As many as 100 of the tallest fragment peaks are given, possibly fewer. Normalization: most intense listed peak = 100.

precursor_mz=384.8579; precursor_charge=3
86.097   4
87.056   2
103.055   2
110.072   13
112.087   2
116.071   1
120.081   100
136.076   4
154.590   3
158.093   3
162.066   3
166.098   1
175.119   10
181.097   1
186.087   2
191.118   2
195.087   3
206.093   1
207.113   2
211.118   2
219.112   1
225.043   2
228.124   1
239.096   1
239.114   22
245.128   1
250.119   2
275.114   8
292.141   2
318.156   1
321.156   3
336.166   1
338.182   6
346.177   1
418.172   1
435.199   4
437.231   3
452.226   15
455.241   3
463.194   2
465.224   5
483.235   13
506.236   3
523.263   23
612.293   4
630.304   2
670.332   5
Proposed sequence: HTPFFANYR, firm
Chemical formula: C55H73N15O13 | Theoretical neutral mass: 1151.5512 Da | Error: +0.6 ppm | Matched intensity: 85% | Bonds covered: 7 of 8 | Source protein: Elongation factor Tu (tuf1, A1B002) | Protein positions: 317-325 | Organism: Paracoccus denitrificans | Measured neutral mass: 1151.552 Da | Order not shown by the fragments: H1-T2
Annotated peaks: 87.056 = immonium N; 110.072 = immonium H; 112.087 = immonium R-NH3; 120.081 = immonium F; 136.076 = immonium Y; 158.093 = y1-NH3; 175.119 = y1; 186.087 = internal AN; 191.118 = internal FA-CO; 211.118 = a2; 219.112 = internal FA; 239.114 = b2; 245.128 = internal PF; 318.156 = b3-H2O; 321.156 = y2-NH3; 336.166 = b3; 338.182 = y2; 346.177 = internal TPF; 435.199 = y3-NH3; 452.226 = y3; 455.241 = a4; 465.224 = b4-H2O; 483.235 = b4; 506.236 = y4-NH3; 523.263 = y4; 612.293 = b5-H2O; 630.304 = b5; 670.332 = y5

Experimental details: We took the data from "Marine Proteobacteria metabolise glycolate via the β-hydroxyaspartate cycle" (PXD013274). Sample origin: Paracoccus denitrificans PD1222. The sample: strain: PD1222; material: cells; time: mid-exponential phase; extract: SDS lysate, tryptic peptides (SP3). Enzyme: trypsin. Instrument of acquisition: Q Exactive.